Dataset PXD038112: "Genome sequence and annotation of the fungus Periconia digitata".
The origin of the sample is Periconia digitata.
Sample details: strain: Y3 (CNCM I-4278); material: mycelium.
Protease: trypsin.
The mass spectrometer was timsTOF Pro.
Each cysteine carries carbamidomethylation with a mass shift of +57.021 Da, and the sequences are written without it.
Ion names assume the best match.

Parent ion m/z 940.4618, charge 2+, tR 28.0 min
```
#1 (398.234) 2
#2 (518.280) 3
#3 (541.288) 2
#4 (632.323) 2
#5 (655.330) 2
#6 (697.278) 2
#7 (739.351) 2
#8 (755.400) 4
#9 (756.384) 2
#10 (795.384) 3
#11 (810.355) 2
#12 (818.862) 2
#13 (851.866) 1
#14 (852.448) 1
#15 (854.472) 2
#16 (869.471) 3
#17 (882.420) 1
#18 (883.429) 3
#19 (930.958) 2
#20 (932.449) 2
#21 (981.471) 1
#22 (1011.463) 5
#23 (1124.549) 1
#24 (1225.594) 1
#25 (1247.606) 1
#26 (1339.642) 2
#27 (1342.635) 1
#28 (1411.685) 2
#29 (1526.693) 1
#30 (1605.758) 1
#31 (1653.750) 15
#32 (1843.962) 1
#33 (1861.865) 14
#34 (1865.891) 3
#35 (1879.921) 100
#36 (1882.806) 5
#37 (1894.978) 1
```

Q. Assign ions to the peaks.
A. 518.280 is y(4), 541.288 is b(5), 632.323 is y(5), 655.330 is b(6), 739.351 is b(7)-17, 756.384 is b(7), 795.384 is y(6), 818.862 is y(14)-17^2+, 852.448 is b(8)-17, 869.471 is b(8), 882.420 is y(7), 981.471 is b(9)-17, 1011.463 is y(8), 1124.549 is y(9), 1225.594 is y(10), 1339.642 is y(11), 1653.750 is y(14), 1879.921 is precursor

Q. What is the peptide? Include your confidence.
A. ILQDANTIESYNIEEK (prob. 0.99)

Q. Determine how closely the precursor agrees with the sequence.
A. The deviation from the calculated m/z of 940.4678 is -6.4 ppm.

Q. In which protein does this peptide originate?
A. UV excision repair protein RAD23 (PDIGIT_LOCUS3976, A0A9W4U8V3), residues 49 to 64.

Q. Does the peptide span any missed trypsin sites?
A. It has none.